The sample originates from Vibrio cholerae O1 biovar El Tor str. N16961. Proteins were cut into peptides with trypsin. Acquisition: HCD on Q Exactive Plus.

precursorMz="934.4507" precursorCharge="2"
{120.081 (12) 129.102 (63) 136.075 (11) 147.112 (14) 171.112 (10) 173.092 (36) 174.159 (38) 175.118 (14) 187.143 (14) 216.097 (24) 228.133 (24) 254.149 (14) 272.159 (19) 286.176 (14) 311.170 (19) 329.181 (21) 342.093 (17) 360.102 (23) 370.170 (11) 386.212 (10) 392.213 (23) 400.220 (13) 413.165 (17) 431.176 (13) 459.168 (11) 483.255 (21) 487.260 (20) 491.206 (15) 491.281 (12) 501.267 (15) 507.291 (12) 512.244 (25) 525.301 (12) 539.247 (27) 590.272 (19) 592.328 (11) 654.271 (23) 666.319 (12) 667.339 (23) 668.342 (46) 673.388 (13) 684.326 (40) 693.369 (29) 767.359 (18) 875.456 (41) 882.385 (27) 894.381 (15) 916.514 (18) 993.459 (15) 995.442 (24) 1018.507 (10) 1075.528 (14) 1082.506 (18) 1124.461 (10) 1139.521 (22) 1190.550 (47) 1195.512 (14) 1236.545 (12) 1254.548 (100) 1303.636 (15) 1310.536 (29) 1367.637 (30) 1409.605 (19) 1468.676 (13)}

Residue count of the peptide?
The peptide has 18 residues.

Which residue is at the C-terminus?
Lysine (K)

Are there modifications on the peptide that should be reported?
Yes, the peptide has deamidation on N7 and oxidation on M16.

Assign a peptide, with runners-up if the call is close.
TAINTLN(deam)GSIDIDSTM(ox)GK (confidence 99%)

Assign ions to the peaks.
129.102: y1-H2O; 147.112: y1; 173.092: b2; 286.176: b3; 311.170: int(INT-H2O); 329.181: int(INT); 400.220: b4; 431.176: int(DIDS); 483.255: b5-H2O; 501.267: b5; 539.247: y5; 654.271: y6; 684.326: y13^2; 767.359: y7; 882.385: y8; 1018.507: y10-CH4SO; 1075.528: y11-CH4SO; 1082.506: y10; 1139.521: y11; 1190.550: y12-CH4SO; 1236.545: y12-H2O; 1254.548: y12; 1303.636: y13-CH4SO; 1367.637: y13; 1468.676: y14

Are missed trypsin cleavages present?
Missed cleavages: none.

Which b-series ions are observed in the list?
b2, b3, b4 and b5.

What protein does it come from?
Chemotaxis protein CheA (VC_2063, Q9KQD7), residues 614 to 631.